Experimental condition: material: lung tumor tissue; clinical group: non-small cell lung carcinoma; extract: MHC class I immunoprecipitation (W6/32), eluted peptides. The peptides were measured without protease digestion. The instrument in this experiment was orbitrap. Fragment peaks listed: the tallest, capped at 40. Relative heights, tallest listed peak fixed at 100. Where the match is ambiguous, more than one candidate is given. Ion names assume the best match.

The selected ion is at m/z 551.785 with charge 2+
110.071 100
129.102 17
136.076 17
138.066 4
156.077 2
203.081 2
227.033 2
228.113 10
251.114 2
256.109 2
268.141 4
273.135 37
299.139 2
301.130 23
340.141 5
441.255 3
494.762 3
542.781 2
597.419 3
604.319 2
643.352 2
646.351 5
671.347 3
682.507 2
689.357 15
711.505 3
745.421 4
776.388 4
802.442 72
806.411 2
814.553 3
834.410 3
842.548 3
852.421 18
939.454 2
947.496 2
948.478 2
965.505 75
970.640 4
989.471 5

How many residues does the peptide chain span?
9 residues.

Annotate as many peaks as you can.
y5 646.35, y6 745.42, y7 802.44, y8 965.51, b2 301.13, y8-H2O 947.50, y8-NH3 948.48, b3-H2O 340.14, a2 273.14, p-H2O²⁺ 542.78, internal-GVQR 441.26, H immonium 110.07, Y immonium 136.08

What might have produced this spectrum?
1. HYGVQRTEL, 0.99